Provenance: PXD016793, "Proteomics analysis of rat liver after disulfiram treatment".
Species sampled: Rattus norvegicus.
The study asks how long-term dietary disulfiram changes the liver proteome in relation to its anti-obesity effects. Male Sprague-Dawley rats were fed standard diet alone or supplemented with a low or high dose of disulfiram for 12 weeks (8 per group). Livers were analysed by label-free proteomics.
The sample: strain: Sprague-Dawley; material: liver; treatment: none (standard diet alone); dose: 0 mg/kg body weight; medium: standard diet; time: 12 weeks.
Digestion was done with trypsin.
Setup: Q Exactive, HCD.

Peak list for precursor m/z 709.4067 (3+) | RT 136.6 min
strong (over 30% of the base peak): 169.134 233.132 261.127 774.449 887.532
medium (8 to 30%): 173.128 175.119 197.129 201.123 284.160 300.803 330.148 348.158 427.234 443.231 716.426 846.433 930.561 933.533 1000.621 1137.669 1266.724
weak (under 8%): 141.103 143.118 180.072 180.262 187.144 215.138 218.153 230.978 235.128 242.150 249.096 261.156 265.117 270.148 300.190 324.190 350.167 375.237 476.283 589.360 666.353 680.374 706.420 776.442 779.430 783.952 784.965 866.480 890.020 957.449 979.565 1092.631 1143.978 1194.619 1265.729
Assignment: M[Oxidation]LSLVSTLQHLIGQLTSLR, very strong, 99%
Modified residues: oxidation on M1
Matched intensity: 68%
Bonds covered: 12 of 18
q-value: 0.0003
From protein: CDK5 regulatory subunit associated protein 3, isoform CRA_b (Cdk5rap3, Q642E3)
Location: 396-414
Taxon: Rattus norvegicus
Order taken from the database: M1-L2, L4-V5, S6-L8, G13-Q14, S17-L18
Identified fragments: a2 233.13 | b2 261.13 | y7 774.45 | y8 887.53 | y9 1000.62 | y10 1137.67 | b2-CH4SO 197.13 | b3 348.16 | y1 175.12 | LS internal 201.12 | b3-H2O 330.15 | b4-H2O 443.23 | b3-CH4SO 284.16 | LS-CO internal 173.13 | y17++ 933.53 | y4 476.28 | y14++ 783.95 | y11 1265.73 | LQ internal 242.15 | TL internal 215.14 | y5 589.36 | y3 375.24 | TL-CO internal 187.14 | y16++ 890.02 | SLV internal 300.19